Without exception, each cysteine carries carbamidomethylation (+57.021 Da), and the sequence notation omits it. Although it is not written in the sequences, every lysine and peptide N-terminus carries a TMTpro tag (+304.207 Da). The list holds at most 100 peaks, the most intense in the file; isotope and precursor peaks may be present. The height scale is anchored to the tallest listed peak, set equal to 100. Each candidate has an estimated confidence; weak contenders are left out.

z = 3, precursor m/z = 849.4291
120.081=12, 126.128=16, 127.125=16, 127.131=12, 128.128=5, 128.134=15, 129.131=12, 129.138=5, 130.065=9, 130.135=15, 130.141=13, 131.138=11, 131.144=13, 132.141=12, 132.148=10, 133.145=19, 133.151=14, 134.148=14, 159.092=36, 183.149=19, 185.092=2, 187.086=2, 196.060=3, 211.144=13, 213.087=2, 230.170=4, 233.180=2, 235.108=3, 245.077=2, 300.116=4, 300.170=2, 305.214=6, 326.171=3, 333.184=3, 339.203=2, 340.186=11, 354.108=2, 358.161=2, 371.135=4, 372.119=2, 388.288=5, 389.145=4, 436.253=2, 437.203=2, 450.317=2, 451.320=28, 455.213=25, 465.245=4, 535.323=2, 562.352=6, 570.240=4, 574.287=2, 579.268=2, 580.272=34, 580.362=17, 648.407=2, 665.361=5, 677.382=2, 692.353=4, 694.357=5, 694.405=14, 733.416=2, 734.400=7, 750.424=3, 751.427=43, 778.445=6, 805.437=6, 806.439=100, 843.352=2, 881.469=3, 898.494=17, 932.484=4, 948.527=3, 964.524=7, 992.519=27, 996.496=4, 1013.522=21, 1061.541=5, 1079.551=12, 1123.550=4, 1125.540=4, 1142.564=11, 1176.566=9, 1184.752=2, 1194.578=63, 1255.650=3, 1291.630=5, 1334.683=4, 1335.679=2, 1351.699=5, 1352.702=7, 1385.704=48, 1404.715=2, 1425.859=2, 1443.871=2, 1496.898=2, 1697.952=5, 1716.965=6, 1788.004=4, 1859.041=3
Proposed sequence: CDILWSDPLEDFGNEK, 0.99
Modified residues: only the fixed ones | Molecular formula: C101[13C]14H174N22[15N]4O36S | Monoisotopic mass: 2545.2656 Da | Precursor mass error: -0.0 ppm | Matched intensity: 83% | Backbone bonds with an ion: 14 of 15 | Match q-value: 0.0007 | Species: Rattus norvegicus | Observed mass: 2545.265 Da | Cleavage: one end was not made by the enzyme | Residues the ladder does not order: none
Peak identities:
  120.081 immonium F
  126.128 tag reporter
  127.125 tag reporter
  127.131 tag reporter
  128.128 tag reporter
  128.134 tag reporter
  129.131 tag reporter
  129.138 tag reporter
  130.135 tag reporter
  130.141 tag reporter
  131.138 tag reporter
  131.144 tag reporter
  132.141 tag reporter
  132.148 tag reporter
  133.145 tag reporter
  133.151 tag reporter
  134.148 tag reporter
  159.092 immonium W
  183.149 internal PL-28
  185.092 internal DP-28
  211.144 internal PL
  213.087 internal DP
  245.077 internal ED
  300.116 internal SDP
  300.170 internal LW
  305.214 whole tag
  326.171 internal DPL
  340.186 internal PLE
  358.161 internal LED
  371.135 internal WSD-18
  389.145 internal WSD
  451.320 y1
  455.213 internal DPLE
  465.245 b1
  562.352 y2-18
  580.272 b2
  580.362 y2
  665.361 a3
  677.382 y3-17
  694.405 y3
  733.416 y4-18
  734.400 y4-17
  751.427 y4
  778.445 a4
  806.439 b4
  881.469 y5-17
  898.494 y5
  964.524 a5
  992.519 b5
  996.496 y6-17
  1013.522 y6
  1061.541 b6-18
  1079.551 b6
  1125.540 y7-17
  1142.564 y7
  1176.566 b7-18
  1194.578 b7
  1255.650 y8
  1291.630 b8
  1334.683 y9-18
  1335.679 y9-18+i
  1352.702 y9
  1404.715 b9

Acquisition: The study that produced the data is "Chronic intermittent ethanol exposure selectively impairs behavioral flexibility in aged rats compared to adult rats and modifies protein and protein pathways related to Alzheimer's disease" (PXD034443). This one is from Rattus norvegicus. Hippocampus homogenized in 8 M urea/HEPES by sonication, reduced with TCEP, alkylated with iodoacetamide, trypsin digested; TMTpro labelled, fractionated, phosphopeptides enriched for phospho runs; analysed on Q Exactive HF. Experimental condition: material: hippocampus; time: young adult (8 weeks old at start); tmt mix: ethanol gavage and water gavage rats; fraction: 20. The peptides result from digestion with trypsin. Spectra from Q Exactive HF.